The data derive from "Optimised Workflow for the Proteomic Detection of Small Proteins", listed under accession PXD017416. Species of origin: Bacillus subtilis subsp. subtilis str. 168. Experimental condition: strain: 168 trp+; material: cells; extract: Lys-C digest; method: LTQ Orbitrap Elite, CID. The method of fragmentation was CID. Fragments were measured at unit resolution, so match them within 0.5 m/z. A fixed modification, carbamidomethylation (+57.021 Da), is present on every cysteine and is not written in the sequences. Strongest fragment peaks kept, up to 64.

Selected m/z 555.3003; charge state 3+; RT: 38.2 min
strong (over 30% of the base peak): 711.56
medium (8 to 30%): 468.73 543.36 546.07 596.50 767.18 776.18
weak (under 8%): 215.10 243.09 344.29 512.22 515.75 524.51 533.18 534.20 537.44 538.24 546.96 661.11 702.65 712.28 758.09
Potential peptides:
  IETETGASTATISRVK: fairly confident
Chemical formula: C69H122N20O27
Intensity explained: 78%
Bonds covered: 5 of 15
From protein: Uncharacterized protein YerC (yerC, Q7BVT7)
Protein positions: 62-77
Measured neutral mass: 1662.879 Da
Residues the ladder does not order: G6-K16
Peak labels: a2+ at 215.10, b2+ at 243.09, b3+ at 344.29, y14-H2O+++ at 468.73, y11++ at 546.07, y12++ at 596.50, y13++ at 661.11, y14++ at 711.56, y15-H2O++ at 767.18, y15++ at 776.18